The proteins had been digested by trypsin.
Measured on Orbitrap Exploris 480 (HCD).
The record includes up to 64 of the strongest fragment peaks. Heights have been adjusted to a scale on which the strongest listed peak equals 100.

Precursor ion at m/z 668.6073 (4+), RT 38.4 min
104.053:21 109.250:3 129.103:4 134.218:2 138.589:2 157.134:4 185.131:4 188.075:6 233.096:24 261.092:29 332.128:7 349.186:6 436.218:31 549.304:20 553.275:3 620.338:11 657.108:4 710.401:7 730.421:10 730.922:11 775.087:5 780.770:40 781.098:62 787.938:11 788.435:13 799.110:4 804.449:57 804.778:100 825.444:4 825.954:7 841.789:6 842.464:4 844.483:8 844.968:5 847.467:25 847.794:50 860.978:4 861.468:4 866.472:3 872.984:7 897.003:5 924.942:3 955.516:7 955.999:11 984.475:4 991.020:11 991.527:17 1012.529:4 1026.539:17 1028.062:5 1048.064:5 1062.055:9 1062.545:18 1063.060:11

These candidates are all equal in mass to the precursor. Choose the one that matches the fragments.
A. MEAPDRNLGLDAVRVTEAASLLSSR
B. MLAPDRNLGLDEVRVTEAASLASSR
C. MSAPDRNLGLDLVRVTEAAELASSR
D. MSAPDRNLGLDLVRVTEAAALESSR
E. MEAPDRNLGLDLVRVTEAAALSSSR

Option E. For the b and y ions, the match counts are 12 for A, 6 for B, 3 for C, 3 for D and 18 for E.

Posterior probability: 0.99
Peak labels: 104.05 is M immonium, 157.13 is int. AL-28, 185.13 is int. AL, 233.10 is a2, 261.09 is b2, 332.13 is b3, 349.19 is y3, 436.22 is y4, 549.30 is y5, 620.34 is y6, 730.42 is y14(2+), 730.92 is y14(2+) M+1, 775.09 is b22(3+), 780.77 is y22(3+), 781.10 is y22(3+) M+1, 787.94 is y15(2+), 788.44 is y15(2+) M+1, 804.45 is y23(3+), 804.78 is y23(3+) M+1, 844.48 is y16(2+), 847.47 is y24(3+), 847.79 is y24(3+) M+1, 872.98 is y17(2+), 955.52 is b17(2+), 984.48 is b9, 991.02 is b18(2+), 991.53 is b18(2+) M+1, 1026.54 is b19(2+), 1062.06 is b20(2+)